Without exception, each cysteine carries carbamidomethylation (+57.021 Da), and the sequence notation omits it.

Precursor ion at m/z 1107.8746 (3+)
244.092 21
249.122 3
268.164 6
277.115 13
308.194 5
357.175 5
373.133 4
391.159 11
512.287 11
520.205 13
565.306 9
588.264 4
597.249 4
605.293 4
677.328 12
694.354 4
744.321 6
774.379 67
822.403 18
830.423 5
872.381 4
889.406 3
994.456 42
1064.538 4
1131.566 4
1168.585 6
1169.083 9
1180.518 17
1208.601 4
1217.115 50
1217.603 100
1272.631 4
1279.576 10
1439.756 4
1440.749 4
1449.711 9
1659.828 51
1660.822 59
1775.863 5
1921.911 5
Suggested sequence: FENELGAQPPLGFFDPLGLVADGDQEKFDR
Probability: 90%
PTMs: none
Calculated monoisotopic mass: 3320.5990 Da
Precursor mass error: +0.9 ppm
Bond coverage: 14 of 29
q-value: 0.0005
Observed mass: 3320.602 Da
Specificity: one end was not made by the enzyme
Order not shown by the fragments: F1-E2, L5-Q8, P10-F13, F14-D15, P16-L17, G18-L19, A21-D22, G23-D24, K27-R30
Assignments:
244.092 21 internal EN
249.122 3 a2
268.164 6 internal PLG
277.115 13 b2
308.194 5 internal PPL
357.175 5 internal NEL
373.133 4 internal ENE
391.159 11 b3
512.287 11 internal PPLGF
520.205 13 b4
565.306 9 y4
588.264 4 ?
597.249 4 ?
605.293 4 ?
677.328 12 y5-NH3
694.354 4 y5
744.321 6 b7-NH3
774.379 67 ?
822.403 18 y6
830.423 5 y15++
872.381 4 b8-NH3
889.406 3 b8
994.456 42 y8
1064.538 4 ?
1131.566 4 ?
1168.585 6 y21++
1169.083 9 y21++ isotope
1180.518 17 y10
1208.601 4 y22-NH3++
1217.115 50 y22++
1217.603 100 ?
1272.631 4 y23-NH3++
1279.576 10 y11
1439.756 4 ?
1440.749 4 ?
1449.711 9 y13
1659.828 51 y15
1660.822 59 y15 isotope
1775.863 5 ?
1921.911 5 y17

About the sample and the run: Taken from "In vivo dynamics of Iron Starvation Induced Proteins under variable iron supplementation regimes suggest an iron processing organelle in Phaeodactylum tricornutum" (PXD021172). Source organism: Phaeodactylum tricornutum. Sample conditions: material: cells. The peptides result from digestion with trypsin. Acquisition instrument: Q Exactive Plus.